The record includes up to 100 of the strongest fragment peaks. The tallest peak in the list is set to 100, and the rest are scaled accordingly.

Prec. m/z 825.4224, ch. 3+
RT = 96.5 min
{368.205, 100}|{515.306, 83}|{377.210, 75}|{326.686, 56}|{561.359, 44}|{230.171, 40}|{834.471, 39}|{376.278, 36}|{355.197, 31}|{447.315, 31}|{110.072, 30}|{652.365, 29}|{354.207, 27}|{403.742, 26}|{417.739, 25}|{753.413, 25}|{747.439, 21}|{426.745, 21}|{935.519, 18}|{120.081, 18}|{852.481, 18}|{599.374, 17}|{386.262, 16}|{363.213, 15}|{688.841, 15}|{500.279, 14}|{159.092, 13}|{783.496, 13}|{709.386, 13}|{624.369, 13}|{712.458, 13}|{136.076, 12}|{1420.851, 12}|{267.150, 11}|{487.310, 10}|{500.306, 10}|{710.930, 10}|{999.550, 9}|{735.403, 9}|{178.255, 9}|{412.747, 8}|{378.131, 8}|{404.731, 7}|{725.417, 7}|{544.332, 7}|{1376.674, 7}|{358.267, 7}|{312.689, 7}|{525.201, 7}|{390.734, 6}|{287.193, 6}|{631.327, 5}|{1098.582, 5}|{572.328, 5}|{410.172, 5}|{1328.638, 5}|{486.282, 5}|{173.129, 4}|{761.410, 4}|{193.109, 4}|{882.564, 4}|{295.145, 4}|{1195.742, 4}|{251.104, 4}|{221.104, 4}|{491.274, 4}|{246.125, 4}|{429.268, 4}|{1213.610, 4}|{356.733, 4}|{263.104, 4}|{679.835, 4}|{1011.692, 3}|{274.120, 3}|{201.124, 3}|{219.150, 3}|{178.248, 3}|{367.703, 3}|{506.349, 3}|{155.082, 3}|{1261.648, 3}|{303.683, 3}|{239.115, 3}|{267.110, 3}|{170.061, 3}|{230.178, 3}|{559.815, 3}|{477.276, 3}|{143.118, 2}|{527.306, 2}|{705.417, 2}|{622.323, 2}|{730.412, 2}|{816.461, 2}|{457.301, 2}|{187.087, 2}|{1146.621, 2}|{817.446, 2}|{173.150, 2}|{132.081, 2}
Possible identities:
1) (tmt)-GVEHTVFFDDYTSWNAK(tmt), probability 99%
PTMs: a TMT 6/10/11-plex tag on the N-terminus and a TMT 6/10/11-plex tag on K17
Elemental formula: C109[13C]8H166N24[15N]2O33
Share of listed intensity explained: 75%
Bond coverage: 16 of 16
From protein: Glycoside hydrolase family 18 (Dhaf_4489, B8FWJ2)
Protein's organism: Desulfitobacterium hafniense
Residues whose order the peaks leave open: none
Fragment matches:
- b5-H2O 2+, 368.205
- b3, 515.306
- b5 2+, 377.210
- b4 2+, 326.686
- y3, 561.359
- whole tag, 230.171
- y5, 834.471
- y1, 376.278
- y2, 447.315
- imm. H, 110.072
- b4, 652.365
- y5 2+, 417.739
- b5, 753.413
- y4, 747.439
- b6 2+, 426.745
- y6, 935.519
- imm. F, 120.081
- b6, 852.481
- b2, 386.262
- b10 2+, 688.841
- b7 2+, 500.279
- imm. W, 159.092
- a4, 624.369
- imm. Y, 136.076
- internal-FF-CO, 267.150
- a3, 487.310
- b7, 999.550
- b5-H2O, 735.403
- internal-FDD, 378.131
- a5, 725.417
- y3-NH3, 544.332
- b10, 1376.674
- a2, 358.267
- internal-FFDD, 525.201
- b1, 287.193
- b9 2+, 631.327
- y7, 1098.582
- internal-FFD, 410.172
- y9, 1328.638
- internal-TV-CO, 173.129
- internal-FF, 295.145
- internal-HT-H2O, 221.104
- b7-H2O 2+, 491.274
- internal-SW-CO, 246.125
- y8, 1213.610
- internal-FD, 263.104
- b10-H2O 2+, 679.835
- internal-SW, 274.120
- internal-TV, 201.124
- b9, 1261.648
- internal-HT, 239.115
- internal-EH, 267.110
- b9-H2O 2+, 622.323
- y4-NH3, 730.412
- y5-H2O, 816.461
- b8, 1146.621
- y5-NH3, 817.446

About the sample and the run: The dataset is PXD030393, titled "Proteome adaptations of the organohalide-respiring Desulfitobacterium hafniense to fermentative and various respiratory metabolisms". The specimen is from Desulfitobacterium hafniense DCB-2. The digestion used trypsin. MS2 spectra: HCD, acquired on Orbitrap Fusion Lumos.